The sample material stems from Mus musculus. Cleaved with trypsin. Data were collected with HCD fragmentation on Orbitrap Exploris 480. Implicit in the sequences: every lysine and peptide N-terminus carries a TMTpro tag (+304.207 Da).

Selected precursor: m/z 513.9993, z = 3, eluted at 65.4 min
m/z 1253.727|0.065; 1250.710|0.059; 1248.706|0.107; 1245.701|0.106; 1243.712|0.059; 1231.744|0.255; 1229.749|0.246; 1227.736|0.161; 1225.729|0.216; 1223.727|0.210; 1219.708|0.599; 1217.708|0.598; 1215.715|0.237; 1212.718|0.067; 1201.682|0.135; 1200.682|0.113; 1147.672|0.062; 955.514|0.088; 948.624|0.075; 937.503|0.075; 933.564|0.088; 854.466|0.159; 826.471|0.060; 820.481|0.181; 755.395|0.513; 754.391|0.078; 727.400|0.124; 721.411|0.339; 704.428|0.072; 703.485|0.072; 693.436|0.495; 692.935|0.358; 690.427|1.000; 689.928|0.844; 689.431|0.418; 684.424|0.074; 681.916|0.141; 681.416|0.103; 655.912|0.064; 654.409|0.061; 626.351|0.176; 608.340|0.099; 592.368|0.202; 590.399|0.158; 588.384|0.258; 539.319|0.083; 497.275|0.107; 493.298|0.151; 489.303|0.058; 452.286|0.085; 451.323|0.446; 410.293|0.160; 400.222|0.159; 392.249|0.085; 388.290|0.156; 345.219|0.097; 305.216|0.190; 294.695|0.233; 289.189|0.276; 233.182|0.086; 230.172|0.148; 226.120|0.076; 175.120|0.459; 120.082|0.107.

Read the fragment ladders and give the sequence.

For precursor m/z 513.9993 and charge 3+: neutral mass 1538.976 Da.

The b series is read from the N-terminus and starts from a proton (1.007):
b1 392.249: +391.242 = S with the terminal +304.21
b2 493.298: +101.049 = T
b3 592.368: +99.070 = V
b4 721.411: +129.043 = E
b5 820.481: +99.070 = V
b6 933.564: +113.083 = L/I
Delta mass, final b ion to full peptide (MH+ minus water): 588.41 = maybe K(+304.21) + R; order not shown

Reading, N- to C-terminus: STVEVL<gap 588.41> (unresolved stretches are given as masses). Mass does not tell L from I, so L stands for either.

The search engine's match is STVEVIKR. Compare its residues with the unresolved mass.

K[+304.2071]R weighs 588.403, for the gap of 588.41.
Total: 1538.964 Da calculated, 1538.976 Da from the precursor.

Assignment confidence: 0.99
Fragment matches:
175.120 y1
305.216 cleaved tag
392.249 b1
410.293 y4++
493.298 b2
590.399 y2-NH3
592.368 b3
703.485 y3-NH3
721.411 b4
820.481 b5
933.564 b6
948.624 y5
Further peaks fit a co-eluting peptide: FSSEVTHK (3+, m/z 514.97): y1 451.323, b2 539.319, y2 588.384, b3 626.351, y3 689.431, b4 755.395, b5 854.466, b6 955.514